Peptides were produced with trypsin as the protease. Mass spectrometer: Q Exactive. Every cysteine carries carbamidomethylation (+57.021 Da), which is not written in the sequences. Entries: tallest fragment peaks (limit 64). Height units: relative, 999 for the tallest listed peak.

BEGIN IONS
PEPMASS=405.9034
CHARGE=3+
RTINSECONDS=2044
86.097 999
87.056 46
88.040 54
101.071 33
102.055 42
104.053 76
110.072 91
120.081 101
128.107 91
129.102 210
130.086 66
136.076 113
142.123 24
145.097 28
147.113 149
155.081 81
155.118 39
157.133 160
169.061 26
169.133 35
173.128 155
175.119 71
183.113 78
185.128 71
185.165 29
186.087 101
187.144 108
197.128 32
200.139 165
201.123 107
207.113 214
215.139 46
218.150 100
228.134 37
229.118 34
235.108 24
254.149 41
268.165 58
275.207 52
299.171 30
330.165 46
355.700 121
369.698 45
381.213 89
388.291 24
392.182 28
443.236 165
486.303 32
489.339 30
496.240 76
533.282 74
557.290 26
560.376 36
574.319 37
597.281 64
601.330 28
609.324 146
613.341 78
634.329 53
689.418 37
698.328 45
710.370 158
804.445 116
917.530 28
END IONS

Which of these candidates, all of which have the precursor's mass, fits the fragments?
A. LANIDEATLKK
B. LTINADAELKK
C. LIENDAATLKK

Candidate A.

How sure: 99%
Fragment matches:
86.097  imm L/I
87.056  imm N
88.040  imm D
102.055  imm E
129.102  y1-H2O
130.086  y1-NH3
147.113  y1
157.133  a2
185.128  b2
275.207  y2
299.171  b3
388.291  y3
489.339  y4
560.376  y5
689.418  y6
804.445  y7
917.530  y8